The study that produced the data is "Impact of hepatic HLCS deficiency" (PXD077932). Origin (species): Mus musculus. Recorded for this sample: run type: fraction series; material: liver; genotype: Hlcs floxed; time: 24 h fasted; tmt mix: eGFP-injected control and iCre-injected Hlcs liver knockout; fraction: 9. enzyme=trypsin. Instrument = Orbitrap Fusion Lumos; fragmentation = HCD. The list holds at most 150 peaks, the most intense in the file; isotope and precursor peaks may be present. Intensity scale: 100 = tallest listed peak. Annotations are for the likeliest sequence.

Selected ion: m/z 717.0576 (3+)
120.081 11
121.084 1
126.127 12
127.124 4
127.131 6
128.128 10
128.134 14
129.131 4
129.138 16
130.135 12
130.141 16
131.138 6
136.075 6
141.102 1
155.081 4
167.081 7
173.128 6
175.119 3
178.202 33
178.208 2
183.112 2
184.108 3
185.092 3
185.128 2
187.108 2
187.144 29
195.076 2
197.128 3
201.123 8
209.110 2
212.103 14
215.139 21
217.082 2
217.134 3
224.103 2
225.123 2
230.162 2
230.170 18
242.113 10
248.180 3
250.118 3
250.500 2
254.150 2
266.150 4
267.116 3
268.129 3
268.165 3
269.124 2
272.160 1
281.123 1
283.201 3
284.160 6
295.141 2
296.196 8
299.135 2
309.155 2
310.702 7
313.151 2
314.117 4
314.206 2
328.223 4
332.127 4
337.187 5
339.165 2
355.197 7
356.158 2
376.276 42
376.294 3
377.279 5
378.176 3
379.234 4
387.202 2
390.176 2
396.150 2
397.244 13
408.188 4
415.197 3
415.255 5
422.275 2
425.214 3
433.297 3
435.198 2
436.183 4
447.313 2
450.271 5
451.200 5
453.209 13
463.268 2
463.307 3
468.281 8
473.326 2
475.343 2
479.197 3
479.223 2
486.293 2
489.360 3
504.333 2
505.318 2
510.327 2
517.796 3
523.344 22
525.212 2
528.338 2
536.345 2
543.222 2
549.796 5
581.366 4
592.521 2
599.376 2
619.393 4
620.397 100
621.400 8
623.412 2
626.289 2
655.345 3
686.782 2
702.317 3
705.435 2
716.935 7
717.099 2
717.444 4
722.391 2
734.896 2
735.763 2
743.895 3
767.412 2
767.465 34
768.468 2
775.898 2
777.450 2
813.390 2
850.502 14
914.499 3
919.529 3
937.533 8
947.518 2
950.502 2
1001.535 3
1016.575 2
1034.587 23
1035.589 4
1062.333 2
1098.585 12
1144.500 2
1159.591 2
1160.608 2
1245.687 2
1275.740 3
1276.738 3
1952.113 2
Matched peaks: 376.276: y1 +K[TMT6plex], 523.344: y2 +F, 620.397: y3 +P, 310.702: y3^2, 767.465: y4 +F, 914.499: y5 +M[Oxidation], 1001.535: y6 +S, 1098.585: y7 +P, 549.796: y7^2, 655.345: y9^2 +PN, 775.898: y12^2 +PGS, 215.139: b2 +TL, 328.223: b3 +I, 415.255: b4 +S, 528.338: b5 +L, 599.376: b6 +A, 937.533: b10, 850.502: y5-CH4SO, 1034.587: y7-CH4SO, 517.796: y7-CH4SO^2, 1245.687: y9-CH4SO, 743.895: y12-CH4SO^2, 197.128: b2-H2O, 397.244: b4-H2O, 510.327: b5-H2O, 581.366: b6-H2O, 919.529: b10-H2O, 187.144: a2, 155.081: int PG, 167.081: int SP-H2O, 173.128: int IS-CO, 183.112: int IS-H2O, 184.108: int PN-CO, 185.092: int SP, 185.128: int LA, 201.123: int IS, 212.103: int PN, 224.103: int PGS-H2O, 242.113: int PGS, 254.150: int SLA-H2O, 272.160: int SLA, 281.123: int SPN-H2O, 296.196: int LIS-H2O, 299.135: int SPN, 309.155: int PNP, 313.151: int APGS, 314.117: int PSM[Oxidation]-H2O, 314.206: int LIS, 332.127: int PSM[Oxidation], 339.165: int PGSP, 356.158: int GSPN, 453.209: int PGSPN, 479.197: int PSM[Oxidation]F, 543.222: int PNPSM[Oxidation], 120.081: immonium F, 230.170: whole tag, 126.127: reporter, 127.124: reporter, 127.131: reporter, 128.128: reporter, 128.134: reporter, 129.131: reporter, 129.138: reporter, 130.135: reporter, 130.141: reporter, 131.138: reporter, 121.084: immonium F 13C, 377.279: y1 13C, 621.400: y3 13C, 768.468: y4 13C, 1035.589: y7-CH4SO 13C
Rank 1: TLISLAPGSPNPSM[Oxidation]FPFK[TMT6plex]
Confidence: almost certain, 99%
Other possibilities: nothing close
Mass error: +0.8 ppm
Intensity explained: 73%
Protein's organism: Mus musculus